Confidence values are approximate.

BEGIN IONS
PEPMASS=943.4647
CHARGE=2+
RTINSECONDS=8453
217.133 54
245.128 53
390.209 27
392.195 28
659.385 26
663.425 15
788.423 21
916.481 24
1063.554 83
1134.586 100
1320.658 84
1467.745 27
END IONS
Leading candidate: SSPFFWAFQEGLVQSR
ID confidence: confident
Modifications: none; Precursor mass error: -0.5 ppm; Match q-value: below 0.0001; Protein: Plastid lipid-associated protein/fibrillin conserved domain-containing protein (CHLRE_03g197650v5, A0A2K3DYR0); Position in protein: 119-134; Organism: Chlamydomonas reinhardtii; Neutral mass: 1884.915 Da
Fragment matches:
390.209  y3
659.385  y6
788.423  y7
916.481  y8
1063.554  y9
1134.586  y10
1320.658  y11
1467.745  y12
245.128  y2-17
392.195  PFF internal

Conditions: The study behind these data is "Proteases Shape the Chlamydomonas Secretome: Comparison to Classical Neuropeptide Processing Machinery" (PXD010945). Taxon: Chlamydomonas reinhardtii. Conditions of this sample: material: soluble secretome of mating gametes; extract: SDS-PAGE gel slice, tryptic digest. The peptides come from proteins digested with trypsin. The mass spectrometer was Orbitrap Fusion.